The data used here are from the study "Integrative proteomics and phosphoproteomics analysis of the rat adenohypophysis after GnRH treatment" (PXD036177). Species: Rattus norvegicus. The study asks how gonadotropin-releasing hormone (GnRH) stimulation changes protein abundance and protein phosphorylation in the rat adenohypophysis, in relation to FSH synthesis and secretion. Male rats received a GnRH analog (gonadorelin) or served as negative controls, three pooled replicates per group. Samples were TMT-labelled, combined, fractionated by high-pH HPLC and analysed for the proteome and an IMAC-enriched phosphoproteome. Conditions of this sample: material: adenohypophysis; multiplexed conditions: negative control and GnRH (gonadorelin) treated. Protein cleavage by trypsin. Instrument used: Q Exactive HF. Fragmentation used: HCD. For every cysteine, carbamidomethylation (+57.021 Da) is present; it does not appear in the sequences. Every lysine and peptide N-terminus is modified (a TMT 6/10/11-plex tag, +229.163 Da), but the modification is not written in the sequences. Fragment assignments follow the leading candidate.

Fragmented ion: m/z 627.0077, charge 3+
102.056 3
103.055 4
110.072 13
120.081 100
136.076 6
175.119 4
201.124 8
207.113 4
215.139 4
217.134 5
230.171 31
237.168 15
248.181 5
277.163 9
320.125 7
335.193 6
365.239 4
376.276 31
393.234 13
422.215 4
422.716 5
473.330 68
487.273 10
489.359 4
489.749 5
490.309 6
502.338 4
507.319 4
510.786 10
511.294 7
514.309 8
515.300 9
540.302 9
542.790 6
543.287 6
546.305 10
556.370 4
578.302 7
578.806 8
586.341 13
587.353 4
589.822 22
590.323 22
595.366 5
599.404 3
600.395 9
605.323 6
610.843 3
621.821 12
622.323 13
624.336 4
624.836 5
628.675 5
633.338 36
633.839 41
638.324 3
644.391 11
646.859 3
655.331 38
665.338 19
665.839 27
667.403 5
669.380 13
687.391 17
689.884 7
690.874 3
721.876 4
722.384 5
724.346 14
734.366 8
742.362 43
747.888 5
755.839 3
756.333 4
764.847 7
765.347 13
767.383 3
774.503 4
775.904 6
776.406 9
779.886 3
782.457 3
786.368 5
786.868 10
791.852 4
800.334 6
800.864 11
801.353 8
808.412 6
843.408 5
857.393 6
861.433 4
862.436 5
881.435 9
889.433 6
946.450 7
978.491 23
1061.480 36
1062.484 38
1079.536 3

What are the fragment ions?
175.119 y1, 605.323 y5, 734.366 y6, 881.435 y7, 978.491 y8, 489.749 y8++, 1079.536 y9, 487.273 b3, 586.341 b4, 687.391 b5, 638.324 y11-H2O++, 669.380 b5-H2O, 782.457 b6-H2O, 102.056 Imm-E, 120.081 Imm-F, 230.171 tag ion

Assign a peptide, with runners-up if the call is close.
DAAVTLTPFEDTLTR
Chance of being right: 99%
Alternatives: n/a

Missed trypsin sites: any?
Missed cleavages: none.

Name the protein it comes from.
Trimeric intracellular cation channel type B (Tmem38b, Q68FV1), residues 228 to 242.

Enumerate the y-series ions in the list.
y1, y5, y6, y7, y8 and y9.

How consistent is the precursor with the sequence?
Theoretical m/z 627.0052; mass error +4.0 ppm.